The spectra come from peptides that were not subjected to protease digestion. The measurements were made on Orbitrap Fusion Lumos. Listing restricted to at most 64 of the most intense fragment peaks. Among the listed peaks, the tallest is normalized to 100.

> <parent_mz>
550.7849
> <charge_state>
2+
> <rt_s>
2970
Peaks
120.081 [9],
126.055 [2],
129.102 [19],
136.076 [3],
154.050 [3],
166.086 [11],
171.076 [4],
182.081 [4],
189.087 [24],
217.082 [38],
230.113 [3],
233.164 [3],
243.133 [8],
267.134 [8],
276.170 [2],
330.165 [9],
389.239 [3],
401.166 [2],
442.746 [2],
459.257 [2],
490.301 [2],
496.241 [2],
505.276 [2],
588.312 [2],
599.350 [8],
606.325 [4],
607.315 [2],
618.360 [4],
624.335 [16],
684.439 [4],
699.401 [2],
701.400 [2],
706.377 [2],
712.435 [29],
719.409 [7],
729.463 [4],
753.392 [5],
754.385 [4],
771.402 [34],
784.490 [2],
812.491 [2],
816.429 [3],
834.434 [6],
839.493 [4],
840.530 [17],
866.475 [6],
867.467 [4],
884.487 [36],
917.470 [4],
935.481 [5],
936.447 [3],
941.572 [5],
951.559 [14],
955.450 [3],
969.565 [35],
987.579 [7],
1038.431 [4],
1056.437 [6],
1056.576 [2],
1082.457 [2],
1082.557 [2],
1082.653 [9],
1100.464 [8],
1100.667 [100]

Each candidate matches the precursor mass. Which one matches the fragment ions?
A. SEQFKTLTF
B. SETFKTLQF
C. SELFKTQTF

Option C. Matching b and y ions: 7 for A, 5 for B and 12 for C.

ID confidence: 99%
Matched peaks:
immonium F	120.081
y1	166.086
a2	189.087
b2	217.082
int(TQ)	230.113
int(EL)	243.133
y2	267.134
int(FK)	276.170
b3	330.165
y7²⁺	442.746
int(KTQT)	459.257
int(LFKT)	490.301
y4	496.241
int(FKTQ)	505.276
y5-H2O	606.325
y5	624.335
b6	706.377
y6-H2O	753.392
y6	771.402
b7-H2O	816.429
b7	834.434
y7-H2O	866.475
y7-NH3	867.467
y7	884.487
b8-H2O	917.470
b8	935.481